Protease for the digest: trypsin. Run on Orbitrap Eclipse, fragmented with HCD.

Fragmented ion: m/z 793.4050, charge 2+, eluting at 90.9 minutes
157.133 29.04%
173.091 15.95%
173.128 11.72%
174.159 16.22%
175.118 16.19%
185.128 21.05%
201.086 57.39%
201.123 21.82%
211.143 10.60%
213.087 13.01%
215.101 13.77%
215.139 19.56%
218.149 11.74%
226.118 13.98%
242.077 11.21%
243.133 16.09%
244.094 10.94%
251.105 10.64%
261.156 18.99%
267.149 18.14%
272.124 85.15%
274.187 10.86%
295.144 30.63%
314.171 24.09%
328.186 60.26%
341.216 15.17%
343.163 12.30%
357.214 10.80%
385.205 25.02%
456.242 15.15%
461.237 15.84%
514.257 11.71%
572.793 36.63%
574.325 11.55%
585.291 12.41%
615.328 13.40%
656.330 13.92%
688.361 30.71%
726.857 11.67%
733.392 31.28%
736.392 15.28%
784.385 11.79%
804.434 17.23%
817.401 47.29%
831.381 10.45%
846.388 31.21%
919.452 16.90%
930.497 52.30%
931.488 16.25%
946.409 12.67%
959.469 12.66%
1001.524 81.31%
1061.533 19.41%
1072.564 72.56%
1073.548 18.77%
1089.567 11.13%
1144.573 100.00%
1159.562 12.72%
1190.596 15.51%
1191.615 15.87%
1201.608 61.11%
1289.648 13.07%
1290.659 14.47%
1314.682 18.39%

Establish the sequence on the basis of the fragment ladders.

Precursor record: m/z 793.4050 | charge 2+ | neutral mass 1584.795 Da.

y series (read from the C-terminus; start 19.018, water plus a proton):
y2 218.149: +199.131 = a gap that could be A + K
y4 461.237: +243.088 = a gap that could be D + Q, or E + N, or G + W
y5 574.325: +113.088 = L/I
y6 688.361: +114.036 = N
y7 817.401: +129.040 = E
y8 930.497: +113.096 = L/I
y9 1001.524: +71.027 = A
y10 1072.564: +71.040 = A
y11 1201.608: +129.044 = E
y12 1314.682: +113.074 = L/I
Final y -> MH+: 271.12 = a gap that could be D + R

Beginning at a proton (1.007), read the b ions from the N-terminus:
b2 201.086: +200.079 = a gap that could be A + E
b3 272.124: +71.038 = A
b4 385.205: +113.081 = L/I
b5 514.257: +129.052 = E
b6 585.291: +71.034 = A
b7 656.330: +71.039 = A

So far the sequence reads <200.079>ALEAALENL<243.088><199.131>, with masses in place of the unread parts. Each L may be isoleucine.

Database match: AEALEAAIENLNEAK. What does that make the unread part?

- AE: calculated 200.080, observed 200.079
- NE: calculated 243.086, observed 243.088
- AK: calculated 199.132, observed 199.131
The whole peptide comes to 1584.800 Da, against 1584.795 measured.

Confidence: 0.99
Peak identities: AL-28 internal at 157.133, a2 at 173.091, AL internal at 185.128, b2 at 201.086, y2-17 at 201.123, LE-28 internal at 215.139, y2 at 218.149, LE internal at 243.133, EN internal at 244.094, b3 at 272.124, EAL internal at 314.171, a4 at 357.214, b4 at 385.205, y4 at 461.237, b5 at 514.257, y5 at 574.325, b6 at 585.291, b7 at 656.330, y6 at 688.361, y7 at 817.401, y8 at 930.497, y9 at 1001.524, y10 at 1072.564, y11 at 1201.608, y12 at 1314.682